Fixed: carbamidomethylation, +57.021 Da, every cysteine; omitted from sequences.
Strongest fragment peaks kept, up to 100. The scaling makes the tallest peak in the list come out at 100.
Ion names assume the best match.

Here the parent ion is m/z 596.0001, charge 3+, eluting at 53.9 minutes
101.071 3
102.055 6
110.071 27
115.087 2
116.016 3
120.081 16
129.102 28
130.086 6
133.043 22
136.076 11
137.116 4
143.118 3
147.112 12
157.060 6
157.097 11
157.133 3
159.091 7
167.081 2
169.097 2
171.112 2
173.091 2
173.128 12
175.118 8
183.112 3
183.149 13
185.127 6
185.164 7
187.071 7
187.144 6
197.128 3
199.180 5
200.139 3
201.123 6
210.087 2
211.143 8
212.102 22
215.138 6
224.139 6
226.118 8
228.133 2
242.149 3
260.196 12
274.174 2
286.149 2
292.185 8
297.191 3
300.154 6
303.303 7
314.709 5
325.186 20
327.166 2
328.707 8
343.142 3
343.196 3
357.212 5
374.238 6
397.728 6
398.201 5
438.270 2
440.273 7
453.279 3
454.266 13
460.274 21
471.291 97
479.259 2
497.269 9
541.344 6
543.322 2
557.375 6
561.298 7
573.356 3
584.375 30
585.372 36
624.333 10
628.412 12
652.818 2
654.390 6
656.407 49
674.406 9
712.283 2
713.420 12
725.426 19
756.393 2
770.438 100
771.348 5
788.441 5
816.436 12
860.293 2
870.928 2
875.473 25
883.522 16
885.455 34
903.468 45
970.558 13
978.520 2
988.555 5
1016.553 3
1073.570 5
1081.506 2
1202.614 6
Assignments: 147.11 [y1 +K] | 260.20 [y2 +L] | 374.24 [y3 +N] | 471.29 [y4 +P] | 584.38 [y5 +L] | 713.42 [y6 +E] | 357.21 [y6^2+] | 770.44 [y7 +G] | 883.52 [y8 +L] | 970.56 [y9 +S] | 585.37 [b5] | 656.41 [b6 +A] | 328.71 [b6^2+] | 816.44 [b7 +C] | 903.47 [b8 +S] | 1016.55 [b9 +L] | 1073.57 [b10 +G] | 1202.61 [b11 +E] | 129.10 [y1-H2O] | 130.09 [y1-NH3] | 453.28 [y4-H2O] | 454.27 [y4-NH3] | 228.13 [b4-NH3^2+] | 885.46 [b8-H2O] | 557.38 [a5] | 628.41 [a6] | 788.44 [a7] | 875.47 [a8] | 988.56 [a9] | 143.12 [internal-LG-CO] | 157.13 [internal-IA-CO] | 171.11 [internal-LG] | 173.13 [internal-SL-CO] | 183.11 [internal-SL-H2O] | 183.15 [internal-LP-CO] | 185.13 [internal-IA] | 187.07 [internal-GE] | 187.14 [internal-TI-CO] | 197.13 [internal-TI-H2O] | 201.12 [internal-SL] | 211.14 [internal-LP] | 212.10 [internal-PN] | 215.14 [internal-TI] | 300.15 [internal-LGE] | 325.19 [internal-LPN] | 438.27 [internal-LPNL] | 102.06 [immonium E] | 133.04 [immonium C(cam)]
Best candidate: LRTTIACSLGELPNLK
Confidence: 98%
Elemental formula: C77H136N22O24S; Calculated mass: 1784.9819 Da; Error: -1.9 ppm; Share of listed intensity explained: 72%; Bond coverage: 11 of 15; Protein: HAUS augmin-like complex subunit 6 (HAUS6, Q7Z4H7); Species: Homo sapiens; Precursor neutral mass: 1784.978 Da; Order not fixed by the main ion series: L1-I5

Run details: Sample species: Homo sapiens. Recorded for this sample: strain: HEK293; material: cells; extract: total proteome; method: SILAC labelling; fraction: 07. The protein sample was treated with trypsin for digestion. The spectra were recorded with HCD fragmentation.